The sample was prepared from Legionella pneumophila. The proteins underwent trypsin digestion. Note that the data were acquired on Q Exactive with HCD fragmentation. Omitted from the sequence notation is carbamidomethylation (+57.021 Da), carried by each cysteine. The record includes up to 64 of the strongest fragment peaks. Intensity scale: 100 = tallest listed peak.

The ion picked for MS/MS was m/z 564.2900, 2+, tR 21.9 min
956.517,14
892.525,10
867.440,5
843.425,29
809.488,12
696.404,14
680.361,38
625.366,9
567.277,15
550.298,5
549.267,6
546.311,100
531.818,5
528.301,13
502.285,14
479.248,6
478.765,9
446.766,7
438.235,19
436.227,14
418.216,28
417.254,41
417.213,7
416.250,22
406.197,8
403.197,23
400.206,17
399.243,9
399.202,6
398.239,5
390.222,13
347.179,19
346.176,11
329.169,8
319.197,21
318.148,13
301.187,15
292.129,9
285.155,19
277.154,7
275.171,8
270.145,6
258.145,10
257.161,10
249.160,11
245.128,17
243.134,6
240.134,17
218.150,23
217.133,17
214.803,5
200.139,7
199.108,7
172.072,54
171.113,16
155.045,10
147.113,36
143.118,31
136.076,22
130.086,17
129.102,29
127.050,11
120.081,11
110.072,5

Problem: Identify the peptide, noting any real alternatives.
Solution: GNLYIEYQK, 0.99

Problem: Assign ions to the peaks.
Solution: y1-H2O at 129.10; y1-NH3 at 130.09; imm. Y at 136.08; y1 at 147.11; b2-NH3 at 155.05; b2 at 172.07; a3 at 257.16; y2-NH3 at 258.15; y2 at 275.17; b3 at 285.16; internal YIE at 406.20; y3 at 438.24; y4-H2O at 549.27; y4 at 567.28; y5 at 680.36; y6 at 843.43; y7 at 956.52

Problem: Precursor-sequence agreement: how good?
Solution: m/z (calc) = 564.2902; error = -0.4 ppm.

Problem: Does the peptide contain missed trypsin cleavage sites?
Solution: None.

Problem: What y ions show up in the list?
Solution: y1, y2, y3, y4, y5, y6 and y7.

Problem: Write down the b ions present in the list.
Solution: b2 and b3.